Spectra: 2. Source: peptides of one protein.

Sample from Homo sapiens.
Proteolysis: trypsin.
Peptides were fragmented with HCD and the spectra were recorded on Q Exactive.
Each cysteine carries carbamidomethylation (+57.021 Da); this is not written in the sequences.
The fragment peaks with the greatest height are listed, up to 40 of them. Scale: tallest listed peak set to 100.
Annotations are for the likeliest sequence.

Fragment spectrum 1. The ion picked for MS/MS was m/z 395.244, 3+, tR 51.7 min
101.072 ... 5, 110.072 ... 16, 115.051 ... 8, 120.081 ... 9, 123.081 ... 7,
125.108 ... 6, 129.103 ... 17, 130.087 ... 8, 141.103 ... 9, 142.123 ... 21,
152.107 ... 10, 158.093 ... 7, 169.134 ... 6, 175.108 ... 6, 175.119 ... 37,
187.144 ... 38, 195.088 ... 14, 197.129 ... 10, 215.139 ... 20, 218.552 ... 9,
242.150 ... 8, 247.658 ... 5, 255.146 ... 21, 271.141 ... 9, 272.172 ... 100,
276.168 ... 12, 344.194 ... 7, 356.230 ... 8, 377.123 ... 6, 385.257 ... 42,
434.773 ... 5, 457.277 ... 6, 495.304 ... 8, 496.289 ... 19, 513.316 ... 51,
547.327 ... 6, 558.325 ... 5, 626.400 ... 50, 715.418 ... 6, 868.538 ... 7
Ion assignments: 175.119: y1, 272.172: y2, 385.257: y3, 513.316: y4, 626.400: y5, 868.538: y6, 434.773: y6^2, 215.139: b2, 558.325: b4, 158.093: y1-17, 255.146: y2-17, 495.304: y4-18, 496.289: y4-17, 197.129: b2-18, 187.144: a2, 242.150: int(LQ), 344.194: int(TK[GG]), 356.230: int(K[GG]L), 457.277: int(TK[GG]L), 101.072: imm. Q
Candidate: LTTK[GG]LQIPR
Est. probability: 99%
Alternatives: none

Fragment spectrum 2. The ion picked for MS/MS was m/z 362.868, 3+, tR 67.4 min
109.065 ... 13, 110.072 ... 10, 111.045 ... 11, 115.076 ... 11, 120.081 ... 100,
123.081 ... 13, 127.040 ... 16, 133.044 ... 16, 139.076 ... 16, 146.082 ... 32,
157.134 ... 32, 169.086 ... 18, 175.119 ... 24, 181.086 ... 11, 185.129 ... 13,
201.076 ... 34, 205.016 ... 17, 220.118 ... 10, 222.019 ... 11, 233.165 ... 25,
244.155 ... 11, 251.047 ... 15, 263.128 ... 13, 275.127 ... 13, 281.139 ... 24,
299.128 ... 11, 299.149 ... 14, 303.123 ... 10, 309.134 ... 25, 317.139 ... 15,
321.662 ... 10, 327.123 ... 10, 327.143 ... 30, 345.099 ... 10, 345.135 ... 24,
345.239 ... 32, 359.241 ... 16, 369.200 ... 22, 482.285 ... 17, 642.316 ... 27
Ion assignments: 175.119: y1, 369.200: y3, 482.285: y4, 642.316: y5, 321.662: y5^2, 233.165: a2, 110.072: imm. H, 120.081: imm. F, 133.044: imm. C(cam)
Candidate: FLALCLGHR
Est. probability: 99%
Alternatives: none

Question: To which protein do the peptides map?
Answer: Separin (ESPL1, Q14674).